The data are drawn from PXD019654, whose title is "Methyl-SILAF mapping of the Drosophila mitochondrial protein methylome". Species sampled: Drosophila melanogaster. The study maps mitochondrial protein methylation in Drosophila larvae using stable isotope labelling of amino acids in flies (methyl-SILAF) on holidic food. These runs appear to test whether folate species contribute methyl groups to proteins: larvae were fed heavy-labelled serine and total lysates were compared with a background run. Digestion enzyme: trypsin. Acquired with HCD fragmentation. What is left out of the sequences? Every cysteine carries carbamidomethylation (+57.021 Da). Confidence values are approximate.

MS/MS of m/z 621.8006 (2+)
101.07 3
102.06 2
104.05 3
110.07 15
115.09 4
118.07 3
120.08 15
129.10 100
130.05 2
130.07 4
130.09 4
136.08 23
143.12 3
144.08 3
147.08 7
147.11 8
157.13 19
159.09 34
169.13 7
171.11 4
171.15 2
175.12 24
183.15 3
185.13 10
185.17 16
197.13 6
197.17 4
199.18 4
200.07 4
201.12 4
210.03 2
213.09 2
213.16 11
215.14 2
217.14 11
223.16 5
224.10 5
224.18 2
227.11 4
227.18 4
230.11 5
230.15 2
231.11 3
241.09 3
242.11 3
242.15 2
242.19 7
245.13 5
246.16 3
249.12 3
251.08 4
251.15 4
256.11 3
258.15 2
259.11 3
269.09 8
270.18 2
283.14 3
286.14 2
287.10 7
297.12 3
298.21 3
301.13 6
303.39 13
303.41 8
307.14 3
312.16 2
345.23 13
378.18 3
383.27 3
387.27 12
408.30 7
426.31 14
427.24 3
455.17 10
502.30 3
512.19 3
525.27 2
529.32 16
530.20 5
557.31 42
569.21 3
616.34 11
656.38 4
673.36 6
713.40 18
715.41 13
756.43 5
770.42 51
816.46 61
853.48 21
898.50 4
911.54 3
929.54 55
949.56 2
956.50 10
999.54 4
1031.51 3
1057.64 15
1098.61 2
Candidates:
#1 (fo)-NGSWGGVPDVAR [0.85]
Formula: C53H79N17O18; Precursor mass error: +6.2 ppm; Bonds covered: 9 of 11; Protein: Aconitate hydratase, mitochondrial (mAcon1, Q9VIE8); Taxon: Drosophila melanogaster; Measured neutral mass: 1241.587 Da; Residues the ladder does not order: N1-G2, P8-D9
Annotation: 159.09 is imm(W); 175.12 is y1; 200.07 is b2; 246.16 is y2; 259.11 is a3; 269.09 is b3-18; 286.14 is int DVA; 287.10 is b3; 301.13 is int WGG; 312.16 is int VPD; 345.23 is y3; 455.17 is b4-18; 512.19 is b5-18; 530.20 is b5; 557.31 is y5; 569.21 is b6-18; 656.38 is y6; 713.40 is y7; 770.42 is y8; 956.50 is y9